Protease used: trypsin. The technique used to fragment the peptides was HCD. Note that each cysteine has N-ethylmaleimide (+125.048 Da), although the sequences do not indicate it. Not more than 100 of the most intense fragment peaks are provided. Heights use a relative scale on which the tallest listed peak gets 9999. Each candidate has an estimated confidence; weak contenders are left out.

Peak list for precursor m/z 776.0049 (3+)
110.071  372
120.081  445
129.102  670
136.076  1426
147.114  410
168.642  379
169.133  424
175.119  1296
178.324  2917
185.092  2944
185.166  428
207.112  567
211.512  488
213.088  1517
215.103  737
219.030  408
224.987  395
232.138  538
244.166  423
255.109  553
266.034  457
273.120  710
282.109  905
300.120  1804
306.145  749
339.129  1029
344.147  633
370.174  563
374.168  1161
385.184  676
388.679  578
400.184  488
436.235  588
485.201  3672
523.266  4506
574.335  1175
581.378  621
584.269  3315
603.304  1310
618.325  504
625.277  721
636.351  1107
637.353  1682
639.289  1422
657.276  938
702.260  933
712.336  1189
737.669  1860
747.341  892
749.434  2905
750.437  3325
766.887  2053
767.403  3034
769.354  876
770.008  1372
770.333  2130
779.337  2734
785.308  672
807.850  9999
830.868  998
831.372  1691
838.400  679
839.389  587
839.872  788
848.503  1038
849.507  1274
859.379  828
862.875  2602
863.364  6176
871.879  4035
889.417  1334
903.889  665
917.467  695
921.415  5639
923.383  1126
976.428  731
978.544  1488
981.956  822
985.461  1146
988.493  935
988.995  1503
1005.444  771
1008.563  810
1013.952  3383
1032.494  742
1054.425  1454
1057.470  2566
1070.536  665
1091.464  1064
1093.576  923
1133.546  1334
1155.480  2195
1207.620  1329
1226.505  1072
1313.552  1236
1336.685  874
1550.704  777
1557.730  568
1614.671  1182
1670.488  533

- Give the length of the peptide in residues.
  It has 20 residues.

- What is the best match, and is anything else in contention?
  DPSGQVQGPFSATMM(ox)HDWYR (prob. 95%)

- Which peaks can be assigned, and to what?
  175.119 y1; 639.289 y4; 388.679 y5^2+; 923.383 y6; 1054.425 y7; 1155.480 y8; 1226.505 y9; 1313.552 y10; 657.276 y10^2+; 779.337 y12^2+; 1614.671 y13; 807.850 y13^2+; 871.879 y14^2+; 921.415 y15^2+; 1013.952 y17^2+; 1057.470 y18^2+; 737.669 y19^3+; 213.088 b2; 300.120 b3; 485.201 b5; 584.269 b6; 712.336 b7; 769.354 b8; 625.277 y10-CH4SO^2+; 747.341 y12-CH4SO^2+; 839.872 y14-CH4SO^2+; 862.875 y14-H2O^2+; 863.364 y14-NH3^2+; 889.417 y15-CH4SO^2+; 976.428 y16-H2O^2+; 981.956 y17-CH4SO^2+; 1005.444 y17-NH3^2+; 282.109 b3-H2O; 339.129 b4-H2O; 185.092 a2; 770.008 parent-H2O^3+; 770.333 parent-NH3^3+; 255.109 int. SGQ-H2O; 273.120 int. SGQ; 306.145 int. FSA; 370.174 int. PSGQ; 110.071 imm(H); 120.081 imm(F); 136.076 imm(Y)